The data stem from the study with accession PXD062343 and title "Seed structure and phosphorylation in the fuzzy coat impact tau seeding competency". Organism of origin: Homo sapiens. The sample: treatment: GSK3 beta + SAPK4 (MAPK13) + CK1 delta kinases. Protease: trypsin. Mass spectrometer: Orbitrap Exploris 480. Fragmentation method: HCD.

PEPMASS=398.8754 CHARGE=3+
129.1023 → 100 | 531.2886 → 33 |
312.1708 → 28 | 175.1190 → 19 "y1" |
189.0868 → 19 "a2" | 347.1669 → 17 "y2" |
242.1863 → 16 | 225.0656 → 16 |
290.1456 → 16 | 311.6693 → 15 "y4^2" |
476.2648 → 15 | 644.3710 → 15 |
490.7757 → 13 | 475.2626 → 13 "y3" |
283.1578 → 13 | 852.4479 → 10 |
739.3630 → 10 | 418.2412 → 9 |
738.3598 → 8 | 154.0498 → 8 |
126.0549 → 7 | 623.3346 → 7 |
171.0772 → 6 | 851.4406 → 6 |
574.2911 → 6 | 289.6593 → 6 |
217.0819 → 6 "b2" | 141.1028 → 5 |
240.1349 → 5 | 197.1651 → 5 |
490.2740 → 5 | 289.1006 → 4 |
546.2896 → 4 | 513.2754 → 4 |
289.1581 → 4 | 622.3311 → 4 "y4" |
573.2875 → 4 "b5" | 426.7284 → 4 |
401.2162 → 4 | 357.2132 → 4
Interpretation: SEKLDFKD(cam)R
Certainty: toss-up
Alternative assignments: SEKLDFK(cam)DR [long shot]
Measured neutral mass: 1193.604 Da